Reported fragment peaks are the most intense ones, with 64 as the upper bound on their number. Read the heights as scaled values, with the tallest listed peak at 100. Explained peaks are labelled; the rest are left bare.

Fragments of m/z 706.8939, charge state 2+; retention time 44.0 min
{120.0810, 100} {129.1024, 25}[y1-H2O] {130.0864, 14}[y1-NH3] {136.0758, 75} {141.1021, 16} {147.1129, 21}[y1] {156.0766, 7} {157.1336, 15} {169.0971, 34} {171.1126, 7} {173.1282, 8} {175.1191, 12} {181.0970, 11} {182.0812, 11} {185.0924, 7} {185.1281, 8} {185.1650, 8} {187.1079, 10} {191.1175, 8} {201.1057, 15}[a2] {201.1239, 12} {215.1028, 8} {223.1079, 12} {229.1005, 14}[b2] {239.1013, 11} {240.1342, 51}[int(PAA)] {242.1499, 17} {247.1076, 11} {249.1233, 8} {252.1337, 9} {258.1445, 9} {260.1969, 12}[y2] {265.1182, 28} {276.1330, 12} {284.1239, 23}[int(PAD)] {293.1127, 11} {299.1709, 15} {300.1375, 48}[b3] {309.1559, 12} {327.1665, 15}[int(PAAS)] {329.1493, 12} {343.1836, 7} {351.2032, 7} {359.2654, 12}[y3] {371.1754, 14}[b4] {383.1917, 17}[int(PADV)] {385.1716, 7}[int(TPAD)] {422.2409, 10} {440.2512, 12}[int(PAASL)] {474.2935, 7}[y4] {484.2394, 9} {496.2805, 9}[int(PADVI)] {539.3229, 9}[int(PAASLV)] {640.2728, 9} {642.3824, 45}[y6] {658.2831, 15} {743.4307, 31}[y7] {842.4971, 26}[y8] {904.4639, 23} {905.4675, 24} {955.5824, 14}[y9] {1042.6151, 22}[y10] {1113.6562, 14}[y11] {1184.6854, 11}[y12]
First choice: MPAASLVTPADVIK
ID confidence: 99%
PTMs: none; Formula: C63H109N15O19S; Calculated monoisotopic mass: 1411.7745 Da; Mass error: -0.9 ppm; Intensity explained: 44%; Backbone bonds with an ion: 11 of 13; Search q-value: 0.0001; Source protein: Electrogenic aspartate/glutamate antiporter SLC25A13, mitochondrial (Slc25a13, Q9QXX4); Precursor neutral mass: 1411.773 Da; Peptide ends: one end was not made by the enzyme

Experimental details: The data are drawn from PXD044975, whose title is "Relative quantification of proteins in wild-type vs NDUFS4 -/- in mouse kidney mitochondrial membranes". In terms of species, the sample is from Mus musculus. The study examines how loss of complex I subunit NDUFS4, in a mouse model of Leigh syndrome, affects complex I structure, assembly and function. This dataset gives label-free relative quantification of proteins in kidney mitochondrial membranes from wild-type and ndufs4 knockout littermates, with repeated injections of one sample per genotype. Sample details: material: kidney mitochondrial membranes; genotype: Ndufs4 knockout (-/-); health: Leigh syndrome model; time: age 4-5 weeks. enzyme=trypsin. For these measurements the instrument was Q Exactive HF and fragmentation was done by HCD.